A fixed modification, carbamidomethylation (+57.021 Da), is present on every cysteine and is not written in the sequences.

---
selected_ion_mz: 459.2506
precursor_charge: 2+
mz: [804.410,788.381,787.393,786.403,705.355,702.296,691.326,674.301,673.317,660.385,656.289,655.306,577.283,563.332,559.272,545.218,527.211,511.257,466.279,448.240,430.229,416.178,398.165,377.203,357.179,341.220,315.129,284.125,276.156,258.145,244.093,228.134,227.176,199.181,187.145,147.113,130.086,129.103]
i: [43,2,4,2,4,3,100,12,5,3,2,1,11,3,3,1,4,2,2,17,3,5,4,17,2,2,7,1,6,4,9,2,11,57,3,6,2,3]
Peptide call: LLNEATEK (prob. 99%)
Calculated mass: 916.4866 Da; Error: +0.1 ppm; Matched intensity: 90%; Backbone bonds with an ion: 7 of 7; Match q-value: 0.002; Order not shown by the fragments: none
Marked peaks: 691.326: y6; 199.181: a2; 804.410: y7; 377.203: y3; 448.240: y4; 674.301: y6-NH3; 577.283: y5; 227.176: b2; 244.093: int. NE; 315.129: int. NEA; 276.156: y2; 147.113: y1; 673.317: y6-H2O; 416.178: int. NEAT; 258.145: y2-H2O; 559.272: y5-H2O; 129.103: y1-H2O; 430.229: y4-H2O; 228.134: int. LN; 786.403: y7-H2O; 357.179: int. LNE; 130.086: y1-NH3; 341.220: b3

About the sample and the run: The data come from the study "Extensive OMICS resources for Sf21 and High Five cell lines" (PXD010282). Organisms in this study: Spodoptera frugiperda and Trichoplusia ni. Experimental condition: strain: High Five; material: cells; extract: tryptic peptides, high pH reversed-phase prefractionated; method: MaxQuant Andromeda peak list, HCD FTMS. The proteins were cleaved with trypsin. Peaks come from MaxQuant's processed lists, in which most multiply charged fragments are given as 1+.